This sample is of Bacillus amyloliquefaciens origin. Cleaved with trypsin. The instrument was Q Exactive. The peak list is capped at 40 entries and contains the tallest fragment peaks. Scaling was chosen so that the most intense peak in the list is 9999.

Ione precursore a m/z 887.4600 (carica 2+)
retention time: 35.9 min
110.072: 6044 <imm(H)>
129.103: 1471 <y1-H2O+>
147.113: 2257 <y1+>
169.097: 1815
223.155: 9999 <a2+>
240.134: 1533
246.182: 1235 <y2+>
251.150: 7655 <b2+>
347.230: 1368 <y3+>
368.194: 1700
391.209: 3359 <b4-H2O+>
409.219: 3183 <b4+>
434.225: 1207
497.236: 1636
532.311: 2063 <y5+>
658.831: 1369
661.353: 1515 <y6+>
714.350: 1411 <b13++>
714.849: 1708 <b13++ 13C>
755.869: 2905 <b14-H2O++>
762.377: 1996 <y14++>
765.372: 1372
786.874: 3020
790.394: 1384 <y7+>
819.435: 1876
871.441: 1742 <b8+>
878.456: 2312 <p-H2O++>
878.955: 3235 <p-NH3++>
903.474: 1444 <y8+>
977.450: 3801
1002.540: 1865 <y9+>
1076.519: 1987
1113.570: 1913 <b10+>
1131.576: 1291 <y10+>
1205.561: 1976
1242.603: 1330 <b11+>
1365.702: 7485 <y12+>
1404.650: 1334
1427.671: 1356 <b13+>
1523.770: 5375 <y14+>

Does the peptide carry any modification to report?
No modification to report.

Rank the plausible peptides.
- HIGTPHEVLEEGQTVK [99%]
Likely also present: AEPAAQEVSQEAQSEAK, charge 2, m/z 886.92; its peaks: 434.225 = y4+ | 977.450 = y9+ | 1076.519 = y10+ | 1205.561 = y11+